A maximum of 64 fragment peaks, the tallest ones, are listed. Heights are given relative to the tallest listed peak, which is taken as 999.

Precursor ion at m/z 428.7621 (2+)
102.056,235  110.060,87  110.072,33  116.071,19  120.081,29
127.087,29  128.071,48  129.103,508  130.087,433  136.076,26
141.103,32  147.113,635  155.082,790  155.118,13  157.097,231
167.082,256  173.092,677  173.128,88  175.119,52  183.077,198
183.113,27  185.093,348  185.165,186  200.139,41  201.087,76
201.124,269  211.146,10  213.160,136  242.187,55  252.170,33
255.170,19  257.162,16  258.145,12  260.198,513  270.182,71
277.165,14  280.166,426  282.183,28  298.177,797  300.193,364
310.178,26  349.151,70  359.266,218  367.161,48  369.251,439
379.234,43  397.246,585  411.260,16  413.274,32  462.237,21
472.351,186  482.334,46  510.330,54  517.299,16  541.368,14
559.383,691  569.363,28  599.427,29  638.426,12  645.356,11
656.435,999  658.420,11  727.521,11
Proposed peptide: EAPSLVIK
Match probability: 0.99
Modifications: none | Theoretical neutral mass: 855.5066 Da | Matched intensity: 81% | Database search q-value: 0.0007
Marked peaks:
102.056,235 [a1]  110.060,87 [?]  110.072,33 [?]  116.071,19 [?]  120.081,29 [?]
127.087,29 [?]  128.071,48 [?]  129.103,508 [y1-H2O]  130.087,433 [y1-NH3]  136.076,26 [?]
141.103,32 [?]  147.113,635 [y1]  155.082,790 [?]  155.118,13 [?]  157.097,231 [internal-PS-CO]
167.082,256 [internal-PS-H2O]  173.092,677 [a2]  173.128,88 [internal-SL-CO]  175.119,52 [?]  183.077,198 [b2-H2O]
183.113,27 [internal-SL-H2O]  185.093,348 [internal-PS]  185.165,186 [internal-LV-CO]  200.139,41 [?]  201.087,76 [b2]
201.124,269 [internal-SL]  211.146,10 [?]  213.160,136 [internal-LV]  242.187,55 [y2-H2O]  252.170,33 [?]
255.170,19 [?]  257.162,16 [?]  258.145,12 [?]  260.198,513 [y2]  270.182,71 [?]
277.165,14 [?]  280.166,426 [internal-PSL-H2O]  282.183,28 [internal-SLV-H2O]  298.177,797 [internal-PSL]  300.193,364 [internal-SLV]
310.178,26 [?]  349.151,70 [?]  359.266,218 [y3]  367.161,48 [b4-H2O]  369.251,439 [?]
379.234,43 [?]  397.246,585 [internal-PSLV]  411.260,16 [?]  413.274,32 [internal-SLVI]  462.237,21 [?]
472.351,186 [y4]  482.334,46 [?]  510.330,54 [internal-PSLVI]  517.299,16 [?]  541.368,14 [y5-H2O]
559.383,691 [y5]  569.363,28 [?]  599.427,29 [?]  638.426,12 [y6-H2O]  645.356,11 [?]
656.435,999 [y6]  658.420,11 [?]  727.521,11 [?]

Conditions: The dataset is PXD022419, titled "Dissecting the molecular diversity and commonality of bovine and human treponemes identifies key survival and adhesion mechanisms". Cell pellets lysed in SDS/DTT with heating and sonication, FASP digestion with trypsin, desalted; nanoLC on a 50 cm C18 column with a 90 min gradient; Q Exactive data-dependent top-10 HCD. Recorded for this sample: material: cell pellet. Enzyme: trypsin. Instrument = Q Exactive.